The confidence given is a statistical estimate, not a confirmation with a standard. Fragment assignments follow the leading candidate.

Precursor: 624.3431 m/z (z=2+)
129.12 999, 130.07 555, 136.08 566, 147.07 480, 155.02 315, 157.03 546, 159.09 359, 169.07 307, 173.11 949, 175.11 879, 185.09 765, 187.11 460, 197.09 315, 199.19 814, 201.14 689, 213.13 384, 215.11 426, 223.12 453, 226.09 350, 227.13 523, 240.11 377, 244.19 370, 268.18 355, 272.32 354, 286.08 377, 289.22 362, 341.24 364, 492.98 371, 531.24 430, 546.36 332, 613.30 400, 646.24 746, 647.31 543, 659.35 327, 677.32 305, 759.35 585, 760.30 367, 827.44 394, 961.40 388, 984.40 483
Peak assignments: 175.11 (y1), 185.09 (b2), 157.03 (a2 or y1-H2O), 286.08 (b3), 289.22 (y2), 268.18 (b3-H2O), 677.32 (y5)
Possible sequences:
* IATATLM(+15.99)LQNR (confidence 99%)
Modifications: oxidation on M7
Formula: C52H94N16O17S
Calculated mass: 1246.6704 Da
Bond coverage: 5 of 10

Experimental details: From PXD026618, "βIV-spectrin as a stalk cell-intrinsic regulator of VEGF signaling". In terms of species, the sample is from Mus musculus. Sample details: material: endothelial cells. Source instrument: Orbitrap Fusion Lumos. Low-resolution MS/MS; allow 0.5 m/z on fragment masses.